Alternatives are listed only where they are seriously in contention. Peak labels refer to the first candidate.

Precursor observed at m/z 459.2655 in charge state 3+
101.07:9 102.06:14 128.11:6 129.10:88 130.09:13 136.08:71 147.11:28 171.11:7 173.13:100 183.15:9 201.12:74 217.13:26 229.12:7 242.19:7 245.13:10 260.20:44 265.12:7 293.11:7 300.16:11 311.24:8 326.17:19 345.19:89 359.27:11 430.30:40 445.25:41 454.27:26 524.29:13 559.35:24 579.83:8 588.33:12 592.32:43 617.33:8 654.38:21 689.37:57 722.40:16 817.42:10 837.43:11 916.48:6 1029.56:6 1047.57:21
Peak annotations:
  147.11 y1+
  260.20 y2+
  359.27 y3+
  430.30 y4+
  559.35 y5+
  722.40 y6+
  837.43 y7+
  1047.57 y9+
  524.29 y9++
  588.33 y10++
  201.12 b2+
  654.38 b6+
  129.10 y1-H2O+
  130.09 y1-NH3+
  242.19 y2-H2O+
  1029.56 y9-H2O+
  579.83 y10-NH3++
  173.13 a2+
  171.11 internal AV
  229.12 internal LD
  265.12 internal YE-CO
  293.11 internal YE
  300.16 internal EAV
  326.17 internal PLD
  454.27 internal KPLD
  102.06 imm. E
  136.08 imm. Y
Match: TVKPLDYEAVLK
Reliability: 99%
PTMs: none
Theoretical neutral mass: 1374.7759 Da
Intensity explained: 69%
Bonds covered: 9 of 11

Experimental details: Sample organism: Maribacter sp. MAR_2009_72. Protease for the digest: trypsin. Data were collected with HCD fragmentation on Q Exactive HF.